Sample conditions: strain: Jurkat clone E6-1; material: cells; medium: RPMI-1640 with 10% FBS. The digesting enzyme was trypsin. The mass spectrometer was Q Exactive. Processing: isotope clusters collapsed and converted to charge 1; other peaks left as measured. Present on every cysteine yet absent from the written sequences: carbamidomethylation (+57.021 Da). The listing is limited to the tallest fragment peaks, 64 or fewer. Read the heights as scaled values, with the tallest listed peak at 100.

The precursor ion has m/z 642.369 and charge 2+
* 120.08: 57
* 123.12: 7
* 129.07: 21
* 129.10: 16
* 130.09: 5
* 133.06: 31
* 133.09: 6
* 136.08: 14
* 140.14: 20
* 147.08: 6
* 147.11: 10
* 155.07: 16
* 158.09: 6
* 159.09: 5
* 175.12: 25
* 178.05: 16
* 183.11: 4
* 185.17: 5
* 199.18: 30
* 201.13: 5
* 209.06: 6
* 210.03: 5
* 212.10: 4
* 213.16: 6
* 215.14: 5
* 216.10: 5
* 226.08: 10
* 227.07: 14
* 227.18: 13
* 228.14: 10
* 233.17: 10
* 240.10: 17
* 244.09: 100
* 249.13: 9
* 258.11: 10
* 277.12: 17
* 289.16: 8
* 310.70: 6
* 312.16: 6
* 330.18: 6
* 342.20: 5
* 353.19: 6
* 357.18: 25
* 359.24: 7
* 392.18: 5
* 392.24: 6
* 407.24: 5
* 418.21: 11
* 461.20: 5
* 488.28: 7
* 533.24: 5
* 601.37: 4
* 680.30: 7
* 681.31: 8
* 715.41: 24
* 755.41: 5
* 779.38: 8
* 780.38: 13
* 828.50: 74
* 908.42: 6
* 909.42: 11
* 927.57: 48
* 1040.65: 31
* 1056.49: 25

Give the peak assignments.
175.12 y1 +R, 359.24 y3 +AL, 488.28 y4 +E, 601.37 y5 +I, 715.41 y6 +N, 828.50 y7 +L, 927.57 y8 +V, 1040.65 y9 +L, 244.09 b2 +DQ, 357.18 b3 +L, 158.09 y1-NH3, 226.08 b2-H2O, 227.07 b2-NH3, 216.10 a2, 185.17 int(LV-CO), 213.16 int(LV), 228.14 int(LN)

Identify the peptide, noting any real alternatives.
DQLVLNIEALR (prob. 99%)

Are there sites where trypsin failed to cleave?
No missed sites.